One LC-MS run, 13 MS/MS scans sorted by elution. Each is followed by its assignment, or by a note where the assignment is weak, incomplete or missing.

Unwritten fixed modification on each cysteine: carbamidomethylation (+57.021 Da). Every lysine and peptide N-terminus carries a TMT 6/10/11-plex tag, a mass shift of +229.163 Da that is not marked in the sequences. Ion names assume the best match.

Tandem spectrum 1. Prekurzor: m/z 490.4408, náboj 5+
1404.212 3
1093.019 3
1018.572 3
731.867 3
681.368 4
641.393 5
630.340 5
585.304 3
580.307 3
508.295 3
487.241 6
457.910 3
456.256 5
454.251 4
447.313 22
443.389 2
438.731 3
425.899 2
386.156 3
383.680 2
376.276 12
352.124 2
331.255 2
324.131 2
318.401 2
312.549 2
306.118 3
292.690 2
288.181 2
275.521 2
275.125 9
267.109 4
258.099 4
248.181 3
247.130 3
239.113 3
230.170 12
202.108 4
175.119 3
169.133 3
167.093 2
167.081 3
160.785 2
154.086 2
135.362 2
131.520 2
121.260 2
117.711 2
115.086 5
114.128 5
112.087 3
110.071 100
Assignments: 110.071 immonium H | 447.313 y2+ | 230.170 tag ion | 376.276 y1+ | 275.125 int(HH) | 487.241 b7-H3PO4++ | 630.340 b4-NH3+ | 641.393 y4+ | 454.251 y6++ | 267.109 int(HE) | 247.130 int(HH-CO) | 306.118 int(HEG-H2O) | 112.087 immonium R-NH3 | 585.304 b9-H3PO4++ | 239.113 int(HE-CO) | 292.690 y3++ | 324.131 int(HEG)
Ranked matches:
1. SSSRPCS(ph)PVHHHEGHAK (confidence 85%)
Protein's organism: Homo sapiens

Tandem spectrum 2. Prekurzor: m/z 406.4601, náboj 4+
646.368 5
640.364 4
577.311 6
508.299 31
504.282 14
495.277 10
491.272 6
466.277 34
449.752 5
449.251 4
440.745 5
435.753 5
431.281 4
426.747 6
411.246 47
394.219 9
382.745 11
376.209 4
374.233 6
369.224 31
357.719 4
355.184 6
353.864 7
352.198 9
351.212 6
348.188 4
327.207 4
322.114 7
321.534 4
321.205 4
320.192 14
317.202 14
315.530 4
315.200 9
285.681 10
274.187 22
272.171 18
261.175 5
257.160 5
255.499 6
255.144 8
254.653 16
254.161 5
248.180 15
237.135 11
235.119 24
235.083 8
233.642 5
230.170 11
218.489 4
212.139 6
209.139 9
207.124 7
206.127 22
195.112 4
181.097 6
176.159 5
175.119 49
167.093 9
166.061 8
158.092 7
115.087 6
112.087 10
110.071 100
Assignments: 110.071 immonium H | 175.119 y1+ | 411.246 y3+ | 508.299 y4+ | 235.119 int(HP) | 274.187 y2+ | 206.127 y3++ | 254.653 y4++ | 317.202 b1+ | 320.192 b4-H3PO4++ | 230.170 tag ion | 237.135 int(HV) | 112.087 immonium R-NH3 | 285.681 b3++ | 394.219 y3-NH3+ | 209.139 int(HV-CO) | 158.092 y1-NH3+ | 207.124 int(HP-CO) | 491.272 y4-NH3+ | 254.161 int(PR) | 440.745 b7-H3PO4++ | 257.160 y2-NH3+
Ranked matches:
1. SPRS(ph)PSGHPHVR (confidence 90%)
2. SPRSPS(ph)GHPHVR (confidence 10%)
Protein's organism: Homo sapiens

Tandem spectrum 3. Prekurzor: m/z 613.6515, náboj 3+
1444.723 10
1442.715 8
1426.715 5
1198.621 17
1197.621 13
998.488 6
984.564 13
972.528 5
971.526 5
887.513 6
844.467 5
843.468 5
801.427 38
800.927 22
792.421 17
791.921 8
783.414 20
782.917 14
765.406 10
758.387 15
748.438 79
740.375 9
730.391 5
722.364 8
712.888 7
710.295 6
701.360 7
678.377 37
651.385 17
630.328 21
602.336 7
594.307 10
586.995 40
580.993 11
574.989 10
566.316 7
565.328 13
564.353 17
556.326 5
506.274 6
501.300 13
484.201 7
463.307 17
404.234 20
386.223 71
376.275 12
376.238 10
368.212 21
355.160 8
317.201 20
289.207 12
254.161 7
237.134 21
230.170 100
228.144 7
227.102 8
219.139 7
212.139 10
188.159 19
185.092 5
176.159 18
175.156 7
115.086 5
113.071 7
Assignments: 230.170 tag ion | 748.438 y5+ | 386.223 b2-H3PO4+ | 678.377 y10++ | 317.201 b1+ | 564.353 y3+ | 651.385 y4+ | 463.307 y2+ | 565.328 y8++ | 501.300 y7++ | 984.564 y7-NH3+ | 376.275 y1+ | 289.207 a1+ | 580.993 prec-H3PO4+++ | 740.375 b5-H3PO4+ | 355.160 int(PEQ) | 484.201 b2+ | 712.888 y11-H3PO4++ | 887.513 y6-NH3+ | 710.295 b4+ | 556.326 y8-H2O++
Ranked matches:
1. SS(ph)PEQPRPSTSK (confidence 99%)
Protein's organism: Homo sapiens

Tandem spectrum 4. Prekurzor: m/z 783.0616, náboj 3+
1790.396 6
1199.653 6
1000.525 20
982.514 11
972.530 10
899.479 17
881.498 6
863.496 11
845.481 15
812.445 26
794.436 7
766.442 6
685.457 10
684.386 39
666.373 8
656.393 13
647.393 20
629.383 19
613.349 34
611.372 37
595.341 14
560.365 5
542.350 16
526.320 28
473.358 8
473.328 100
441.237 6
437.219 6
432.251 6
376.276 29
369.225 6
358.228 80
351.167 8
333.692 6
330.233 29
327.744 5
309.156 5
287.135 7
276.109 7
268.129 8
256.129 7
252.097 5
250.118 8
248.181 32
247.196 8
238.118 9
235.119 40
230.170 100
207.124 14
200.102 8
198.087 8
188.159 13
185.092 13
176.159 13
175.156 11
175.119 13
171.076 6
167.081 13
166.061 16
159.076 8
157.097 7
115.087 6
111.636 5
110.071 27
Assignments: 473.328 y2+ | 230.170 tag ion | 358.228 b1+ | 235.119 int(PH) | 684.386 b5+ | 613.349 b4+ | 376.276 y1+ | 330.233 a1+ | 526.320 b3+ | 110.071 immonium H | 812.445 b6+ | 1000.525 b8+ | 647.393 y4+ | 629.383 y4-H2O+ | 899.479 b7+ | 542.350 y3-H2O+ | 207.124 int(PH-CO) | 595.341 b4-H2O+ | 167.081 int(PS-H2O) | 185.092 int(PS) | 656.393 a5+ | 982.514 b8-H2O+ | 863.496 y6-H2O+ | 972.530 a8+ | 238.118 int(PAS-H2O) | 200.102 int(AQ) | 666.373 b5-H2O+ | 159.076 int(AS) | 287.135 int(SAQ) | 157.097 int(PS-CO) | 794.436 b6-H2O+ | 256.129 int(PAS) | 766.442 y5-H2O+ | 881.498 y6+ | 432.251 y6-H2O++ | 560.365 y3+
Ranked matches:
1. QPASAQSTPSTT(ph)PHSSPK (confidence 55%)
2. QPASAQSTPSTTPHSS(ph)PK (confidence 25%)
3. QPASAQSTPSTTPHS(ph)SPK (confidence 5%)
4. QPASAQSTPST(ph)TPHSSPK (confidence 5%)
Protein's organism: Homo sapiens

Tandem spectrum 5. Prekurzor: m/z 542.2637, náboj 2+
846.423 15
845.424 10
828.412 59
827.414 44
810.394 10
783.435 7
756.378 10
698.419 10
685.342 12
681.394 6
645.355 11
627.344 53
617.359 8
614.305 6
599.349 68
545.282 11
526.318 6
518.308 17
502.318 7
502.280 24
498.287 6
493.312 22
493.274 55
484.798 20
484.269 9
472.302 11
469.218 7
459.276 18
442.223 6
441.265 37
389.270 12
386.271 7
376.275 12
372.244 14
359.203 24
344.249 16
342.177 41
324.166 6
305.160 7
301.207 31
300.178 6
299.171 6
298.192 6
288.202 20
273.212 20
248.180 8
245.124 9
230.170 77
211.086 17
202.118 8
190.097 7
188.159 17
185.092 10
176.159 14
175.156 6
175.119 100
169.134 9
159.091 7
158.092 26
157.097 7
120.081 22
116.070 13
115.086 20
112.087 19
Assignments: 175.119 y1+ | 230.170 tag ion | 493.274 prec-H3PO4++ | 627.344 b4-H3PO4+ | 342.177 y3-NH3+ | 441.265 b3-H3PO4+ | 301.207 b1+ | 158.092 y1-NH3+ | 359.203 y3+ | 273.212 a1+ | 112.087 immonium R-NH3 | 344.249 a2+ | 372.244 b2+ | 685.342 y6-H3PO4+ | 545.282 y4+ | 245.124 y2-NH3+ | 159.091 immonium W | 614.305 y5-H3PO4+
Ranked matches:
1. AAS(ph)WPSR (confidence 99%)
Protein's organism: Homo sapiens

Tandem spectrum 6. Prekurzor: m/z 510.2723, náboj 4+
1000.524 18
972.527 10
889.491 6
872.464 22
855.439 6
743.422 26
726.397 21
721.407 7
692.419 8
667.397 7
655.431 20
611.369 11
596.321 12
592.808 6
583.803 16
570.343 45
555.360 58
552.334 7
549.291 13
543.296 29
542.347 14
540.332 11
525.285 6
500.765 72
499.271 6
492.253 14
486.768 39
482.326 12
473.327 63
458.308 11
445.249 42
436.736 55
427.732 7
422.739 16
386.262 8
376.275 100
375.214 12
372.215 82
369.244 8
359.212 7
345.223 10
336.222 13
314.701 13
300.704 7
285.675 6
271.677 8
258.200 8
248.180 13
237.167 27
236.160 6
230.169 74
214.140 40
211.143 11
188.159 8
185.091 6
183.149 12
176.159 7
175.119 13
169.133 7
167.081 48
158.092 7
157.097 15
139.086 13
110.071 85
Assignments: 376.275 y1+ | 372.215 b4++ | 230.169 tag ion | 500.765 b6++ | 473.327 y2+ | 436.736 b5++ | 167.081 int(PS-H2O) | 237.167 y2++ | 743.422 b4+ | 872.464 b5+ | 726.397 b4-NH3+ | 655.431 y4-H3PO4+ | 1000.524 b6+ | 583.803 y8++ | 157.097 int(PS-CO) | 492.253 b6-NH3++ | 542.347 y3-H3PO4+ | 549.291 b7++ | 314.701 b3++ | 482.326 b2-NH3+ | 611.369 b3-NH3+ | 972.527 a6+ | 271.677 y3-H3PO4++ | 427.732 y5++ | 185.091 int(PS) | 592.808 b8++ | 855.439 b5-NH3+
Ranked matches:
1. RLEDEQPSTLS(ph)PK (confidence 99%)
Protein's organism: Homo sapiens

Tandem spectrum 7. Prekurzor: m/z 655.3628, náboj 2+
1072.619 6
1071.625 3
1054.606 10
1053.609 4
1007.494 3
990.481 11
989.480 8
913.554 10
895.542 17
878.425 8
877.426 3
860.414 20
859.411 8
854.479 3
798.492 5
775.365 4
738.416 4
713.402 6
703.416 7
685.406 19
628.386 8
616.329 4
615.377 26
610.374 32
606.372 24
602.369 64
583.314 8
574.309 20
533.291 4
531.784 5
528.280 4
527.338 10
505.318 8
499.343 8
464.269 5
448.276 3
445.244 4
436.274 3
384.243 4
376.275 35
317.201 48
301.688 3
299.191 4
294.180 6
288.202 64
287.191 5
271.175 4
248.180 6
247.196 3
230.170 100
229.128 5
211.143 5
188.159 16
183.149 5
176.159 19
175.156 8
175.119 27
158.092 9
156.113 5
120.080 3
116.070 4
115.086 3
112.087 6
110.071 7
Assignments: 230.170 tag ion | 602.369 y3+ | 317.201 b1+ | 376.275 y1+ | 610.374 b4-H3PO4+ | 606.372 prec-H3PO4++ | 685.406 y4-H3PO4+ | 895.542 y6-H3PO4+ | 527.338 b3+ | 499.343 a3+ | 505.318 y2+ | 798.492 y5-H3PO4+ | 448.276 y6-H3PO4++
Ranked matches:
1. SPLT(ph)PEK (confidence 99%)

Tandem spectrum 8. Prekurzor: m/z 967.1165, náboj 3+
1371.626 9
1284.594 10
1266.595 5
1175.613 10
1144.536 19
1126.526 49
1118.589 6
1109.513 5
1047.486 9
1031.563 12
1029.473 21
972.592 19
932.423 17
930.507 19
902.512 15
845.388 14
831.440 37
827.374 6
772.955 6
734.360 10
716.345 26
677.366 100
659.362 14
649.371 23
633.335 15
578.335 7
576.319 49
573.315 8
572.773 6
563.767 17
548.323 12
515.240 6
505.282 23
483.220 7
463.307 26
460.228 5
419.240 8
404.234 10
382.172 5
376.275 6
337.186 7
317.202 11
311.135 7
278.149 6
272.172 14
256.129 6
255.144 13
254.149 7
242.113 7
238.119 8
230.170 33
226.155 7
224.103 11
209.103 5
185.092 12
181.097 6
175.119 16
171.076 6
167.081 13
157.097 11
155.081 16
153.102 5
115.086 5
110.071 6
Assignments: 677.366 b5+ | 1126.526 y12-H3PO4+ | 576.319 b4+ | 831.440 b7+ | 230.170 tag ion | 716.345 y8-H3PO4+ | 649.371 a5+ | 505.282 b3+ | 1029.473 y11-H3PO4+ | 930.507 b8+ | 932.423 y10-H3PO4+ | 563.767 y12-H3PO4++ | 155.081 int(PG) | 175.119 y1+ | 902.512 a8+ | 272.172 y2+ | 845.388 y9-H3PO4+ | 659.362 b5-H2O+ | 167.081 int(PS-H2O) | 255.144 y2-NH3+ | 1031.563 b9+ | 548.323 a4+ | 185.092 int(PS) | 317.202 b1+ | 224.103 int(SGP-H2O) | 157.097 int(GV) | 1175.613 b11+ | 1284.594 y14-H3PO4+ | 404.234 b2+ | 1371.626 y15-H3PO4+ | 238.119 int(TPG-H2O) | 419.240 y3+ | 242.113 int(SGP) | 254.149 int(PGV) | 256.129 int(TPG) | 515.240 y11-H3PO4++ | 1118.589 b10+
Ranked matches:
1. SSTATPGVTSGPSASGTPPSEGGGGS(ph)FPR (confidence 65%)
2. SSTATPGVTSGPSASGTPPS(ph)EGGGGSFPR (confidence 25%)
3. SSTATPGVTSGPSASGT(ph)PPSEGGGGSFPR (confidence 10%)
Protein's organism: Homo sapiens

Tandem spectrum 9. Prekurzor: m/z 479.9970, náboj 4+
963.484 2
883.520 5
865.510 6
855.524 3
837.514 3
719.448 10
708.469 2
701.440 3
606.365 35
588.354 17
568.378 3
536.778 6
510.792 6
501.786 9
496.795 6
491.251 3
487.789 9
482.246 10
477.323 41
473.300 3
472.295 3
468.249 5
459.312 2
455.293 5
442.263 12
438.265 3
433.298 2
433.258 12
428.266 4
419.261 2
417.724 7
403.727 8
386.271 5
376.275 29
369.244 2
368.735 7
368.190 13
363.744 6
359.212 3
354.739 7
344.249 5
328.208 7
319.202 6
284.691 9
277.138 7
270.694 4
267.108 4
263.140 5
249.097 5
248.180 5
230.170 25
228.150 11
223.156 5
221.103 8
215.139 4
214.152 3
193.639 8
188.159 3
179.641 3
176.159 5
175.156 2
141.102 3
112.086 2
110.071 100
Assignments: 110.071 immonium H | 477.323 y2+ | 606.365 y3+ | 376.275 y1+ | 230.170 tag ion | 588.354 y3-H2O+ | 368.190 b4-H3PO4++ | 228.150 b2-H3PO4++ | 482.246 b6-H3PO4++ | 719.448 y4+ | 284.691 b3-H3PO4++ | 193.639 b1++ | 417.724 b5-H3PO4++ | 277.138 b2++ | 455.293 b2-H3PO4+ | 249.097 int(EH-H2O) | 386.271 b1+ | 267.108 int(EH) | 568.378 b3-H3PO4+ | 701.440 y4-H2O+ | 112.086 immonium R-NH3 | 963.484 b6-H3PO4+ | 459.312 y2-H2O+
Ranked matches:
1. RS(ph)LS(ph)VEHLETK (confidence 99%)
Protein's organism: Homo sapiens

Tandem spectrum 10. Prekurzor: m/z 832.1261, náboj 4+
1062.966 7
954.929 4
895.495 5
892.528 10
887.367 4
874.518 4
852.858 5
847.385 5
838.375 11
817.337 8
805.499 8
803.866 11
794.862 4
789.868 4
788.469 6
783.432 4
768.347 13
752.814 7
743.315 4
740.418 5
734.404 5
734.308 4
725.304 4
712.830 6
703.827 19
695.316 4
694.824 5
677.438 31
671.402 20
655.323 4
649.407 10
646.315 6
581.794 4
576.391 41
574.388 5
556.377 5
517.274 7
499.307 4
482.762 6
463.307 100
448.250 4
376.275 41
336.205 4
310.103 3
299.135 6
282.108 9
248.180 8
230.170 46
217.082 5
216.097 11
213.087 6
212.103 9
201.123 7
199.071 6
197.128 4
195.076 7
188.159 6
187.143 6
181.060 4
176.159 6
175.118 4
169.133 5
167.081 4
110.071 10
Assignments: 463.307 y2+ | 230.170 tag ion | 576.391 y3+ | 376.275 y1+ | 677.438 y4+ | 671.402 b4+ | 216.097 int(SQ) | 110.071 immonium H | 892.528 y6+ | 817.337 b12-H3PO4++ | 805.499 y5+ | 752.814 b11-H3PO4++ | 201.123 int(LS) | 482.762 b7-H3PO4++ | 788.469 y5-NH3+ | 199.071 int(TD-H2O) | 852.858 b13-H3PO4++ | 895.495 b6+ | 217.082 int(TD) | 740.418 b5-H2O+ | 556.377 b3+ | 448.250 b6++ | 336.205 b4++ | 874.518 y6-H2O+
Ranked matches:
1. GLRDSHS(ph)S(ph)EEDEASSQTDLSQTISK (confidence 85%)
Protein's organism: Homo sapiens

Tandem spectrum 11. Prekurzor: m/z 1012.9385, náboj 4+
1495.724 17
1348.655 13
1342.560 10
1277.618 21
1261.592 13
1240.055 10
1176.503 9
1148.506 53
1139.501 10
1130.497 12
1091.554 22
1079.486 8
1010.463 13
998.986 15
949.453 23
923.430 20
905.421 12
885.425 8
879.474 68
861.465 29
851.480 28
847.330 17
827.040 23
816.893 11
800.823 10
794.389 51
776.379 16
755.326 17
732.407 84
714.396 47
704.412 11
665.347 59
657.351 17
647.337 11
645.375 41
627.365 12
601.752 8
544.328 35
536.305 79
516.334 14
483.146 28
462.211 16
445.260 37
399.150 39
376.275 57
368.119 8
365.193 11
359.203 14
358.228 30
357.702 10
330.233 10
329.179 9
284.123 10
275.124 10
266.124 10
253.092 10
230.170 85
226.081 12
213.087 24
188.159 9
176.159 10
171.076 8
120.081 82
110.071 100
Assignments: 110.071 immonium H | 230.170 tag ion | 732.407 b5+ | 120.081 immonium F | 536.305 y2+ | 879.474 b6+ | 665.347 y3+ | 376.275 y1+ | 794.389 y4+ | 714.396 b5-H2O+ | 645.375 b4+ | 399.150 int(PDAD) | 445.260 b2+ | 544.328 b3+ | 358.228 b1+ | 861.465 b6-H2O+ | 483.146 int(HDDD) | 851.480 a6+ | 213.087 int(PD) | 827.040 b20+++ | 949.453 b15++ | 1091.554 b8+ | 1277.618 b10+ | 923.430 y5+ | 1495.724 b12+ | 776.379 y4-H2O+ | 998.986 b16++ | 516.334 a3+ | 1348.655 b11+ | 1010.463 y6+ | 905.421 y5-H2O+ | 627.365 b4-H2O+ | 647.337 y3-H2O+ | 816.893 b13++ | 704.412 a5+ | 365.193 int(HQV) | 253.092 int(HD) | 266.124 int(HQ) | 284.123 int(PDA) | 1240.055 b20++ | 275.124 int(HH) | 330.233 a1+ | 885.425 b14++ | 1079.486 y7-H3PO4+ | 368.119 int(HDD)
Ranked matches:
1. QSVTSFPDADAFHHQVHDDDLLS(ph)S(ph)SEEECK (confidence 95%)
Protein's organism: Homo sapiens

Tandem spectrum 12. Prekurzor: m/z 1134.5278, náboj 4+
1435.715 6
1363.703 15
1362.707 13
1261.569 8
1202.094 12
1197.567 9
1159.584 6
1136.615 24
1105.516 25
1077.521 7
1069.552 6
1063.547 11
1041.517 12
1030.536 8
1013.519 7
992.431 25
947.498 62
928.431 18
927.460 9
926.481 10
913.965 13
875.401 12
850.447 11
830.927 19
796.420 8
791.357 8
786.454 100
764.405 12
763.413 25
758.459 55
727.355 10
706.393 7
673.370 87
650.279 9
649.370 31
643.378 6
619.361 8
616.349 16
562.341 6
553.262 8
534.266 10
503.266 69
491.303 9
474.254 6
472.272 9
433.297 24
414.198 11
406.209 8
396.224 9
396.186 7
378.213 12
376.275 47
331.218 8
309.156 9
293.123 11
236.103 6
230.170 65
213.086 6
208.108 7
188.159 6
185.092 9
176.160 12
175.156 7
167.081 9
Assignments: 230.170 tag ion | 947.498 y7+ | 376.275 y1+ | 763.413 y5+ | 1105.516 b8+ | 992.431 b7+ | 928.431 b7-CH4SO+ | 1041.517 b8-CH4SO+ | 414.198 int(QPST) | 850.447 y6+ | 727.355 b5-CH4SO+ | 396.224 int(PGLQ) | 491.303 y2+ | 472.272 b2+ | 1261.569 b10-H3PO4+ | 791.357 b5+ | 1030.536 y8-CH4SO+ | 619.361 y3+ | 706.393 y4+ | 1077.521 a8+ | 474.254 y7++ | 1159.584 y9-CH4SO+
Ranked matches:
1. NQM(ox)GDSNISS(ph)PGLQPSTQLSNLGSTETLEEM(ox)PSGSQDK (confidence 50%)
2. NQM(ox)GDSNIS(ph)SPGLQPSTQLSNLGSTETLEEM(ox)PSGSQDK (confidence 10%)
3. NQM(ox)GDSNISSPGLQPS(ph)TQLSNLGSTETLEEM(ox)PSGSQDK (confidence 5%)
4. NQM(ox)GDSNISSPGLQPSTQLS(ph)NLGSTETLEEM(ox)PSGSQDK (confidence 5%)

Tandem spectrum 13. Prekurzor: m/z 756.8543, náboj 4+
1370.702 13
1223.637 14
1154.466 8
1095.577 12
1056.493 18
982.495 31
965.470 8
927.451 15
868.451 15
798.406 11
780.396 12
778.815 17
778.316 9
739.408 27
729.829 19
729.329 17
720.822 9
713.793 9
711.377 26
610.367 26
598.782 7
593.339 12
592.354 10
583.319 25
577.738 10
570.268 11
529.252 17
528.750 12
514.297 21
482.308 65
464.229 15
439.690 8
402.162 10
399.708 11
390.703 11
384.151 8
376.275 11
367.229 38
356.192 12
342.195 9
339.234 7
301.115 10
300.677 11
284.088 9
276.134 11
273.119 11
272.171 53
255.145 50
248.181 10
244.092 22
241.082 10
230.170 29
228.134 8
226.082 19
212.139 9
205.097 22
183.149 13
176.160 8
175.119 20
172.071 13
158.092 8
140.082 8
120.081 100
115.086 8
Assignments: 120.081 immonium F | 482.308 y4+ | 272.171 y2+ | 255.145 y2-NH3+ | 367.229 b1+ | 982.495 y8+ | 230.170 tag ion | 739.408 y6+ | 610.367 y5+ | 711.377 b4-H3PO4+ | 583.319 b3-H3PO4+ | 205.097 int(FG) | 244.092 int(NE) | 514.297 b2+ | 175.119 y1+ | 226.082 int(NE-H2O) | 729.829 b11-H3PO4++ 13C | 1056.493 b7-H3PO4+ | 778.815 b11++ 13C | 729.329 b11-H3PO4++ | 927.451 b6-H3PO4+ | 464.229 b6-H3PO4++ | 868.451 y7+ | 1223.637 y11+ | 172.071 int(GN) | 1370.702 y12+ | 528.750 b7-H3PO4++ | 593.339 y5-NH3+ | 1095.577 y9+ | 356.192 b4-H3PO4++ | 276.134 int(FGA) | 399.708 b5-H3PO4++ | 273.119 int(TGN) | 798.406 b5-H3PO4+ | 301.115 int(GNE) | 402.162 int(ETGN) | 577.738 b7++ | 778.316 b11++ | 713.793 b10++ | 158.092 y1-NH3+ | 439.690 b5-H2O++ | 965.470 y8-NH3+ | 228.134 int(LN) | 1154.466 b7+ | 339.234 a1+
Ranked matches:
1. HFS(ph)QSEETGNEVFGALNEEQPLPR (confidence 90%)
2. HFSQS(ph)EETGNEVFGALNEEQPLPR (confidence 5%)
Protein's organism: Homo sapiens

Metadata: organism=Homo sapiens. The sample: strain: KKU-100; material: biliary tract cancer cells; extract: IMAC phosphopeptide enrichment. Proteins were proteolysed with trypsin. MS instrument: Q Exactive.